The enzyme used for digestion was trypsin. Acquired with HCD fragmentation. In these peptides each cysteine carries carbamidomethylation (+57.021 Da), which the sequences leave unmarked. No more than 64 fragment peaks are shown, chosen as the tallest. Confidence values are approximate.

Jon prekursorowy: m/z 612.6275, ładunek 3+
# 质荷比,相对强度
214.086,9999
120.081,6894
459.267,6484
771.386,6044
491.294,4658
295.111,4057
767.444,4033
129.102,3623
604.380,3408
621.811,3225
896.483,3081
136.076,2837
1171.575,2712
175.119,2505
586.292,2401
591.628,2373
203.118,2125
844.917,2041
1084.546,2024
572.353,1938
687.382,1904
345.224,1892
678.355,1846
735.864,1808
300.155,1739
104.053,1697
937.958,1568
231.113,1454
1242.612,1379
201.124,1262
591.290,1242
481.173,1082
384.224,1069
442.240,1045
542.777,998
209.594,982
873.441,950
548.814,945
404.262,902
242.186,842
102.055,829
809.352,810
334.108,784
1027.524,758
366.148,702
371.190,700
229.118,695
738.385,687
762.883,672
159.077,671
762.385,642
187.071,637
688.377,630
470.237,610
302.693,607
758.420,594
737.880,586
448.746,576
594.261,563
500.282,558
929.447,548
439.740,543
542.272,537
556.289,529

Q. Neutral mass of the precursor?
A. Mass (neutral) 1834.861 Da, computed as (m/z − 1.00728) × 3.

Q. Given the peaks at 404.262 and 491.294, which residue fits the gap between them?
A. A gap of 87.032 fits serine (S), residue mass 87.032.

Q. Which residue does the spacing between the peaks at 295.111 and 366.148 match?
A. For a gap of 71.037, the match is alanine (A), with residue mass 71.037.

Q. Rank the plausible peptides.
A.
  FM[+15.9949]ADIASGMEYLSTKR [99%]

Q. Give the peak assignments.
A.
* 102.055 = E immonium
* 104.053 = M immonium
* 120.081 = F immonium
* 136.076 = Y immonium
* 159.077 = internal AS
* 175.119 = y1
* 187.071 = internal AD
* 201.124 = internal LS
* 229.118 = internal DI
* 231.113 = b2-64
* 295.111 = b2
* 300.155 = internal ADI
* 302.693 = y5(2+)
* 334.108 = internal M[+15.9949]AD
* 366.148 = b3
* 371.190 = internal ADIA
* 384.224 = y6(2+)
* 404.262 = y3
* 439.740 = y7-18(2+)
* 448.746 = y7(2+)
* 481.173 = b4
* 491.294 = y4
* 542.777 = y9(2+)
* 586.292 = y10(2+)
* 591.290 = precursor-64(3+)
* 591.628 = precursor-64(3+)+i
* 594.261 = b5
* 604.380 = y5
* 621.811 = y11(2+)
* 678.355 = y12(2+)
* 735.864 = y13(2+)
* 762.385 = y14-18(2+)
* 762.883 = y14-18(2+)+i
* 767.444 = y6
* 771.386 = y14(2+)
* 809.352 = b8
* 896.483 = y7
* 1027.524 = y8
* 1084.546 = y9
* 1171.575 = y10
* 1242.612 = y11
Likely co-fragmented peptide: IKFEMEQNLRQGVDADINGLR [z=4] - b2 242.186, y3 345.224, y4 459.267, y5 572.353, y6 687.382, y7 758.420, y8 873.441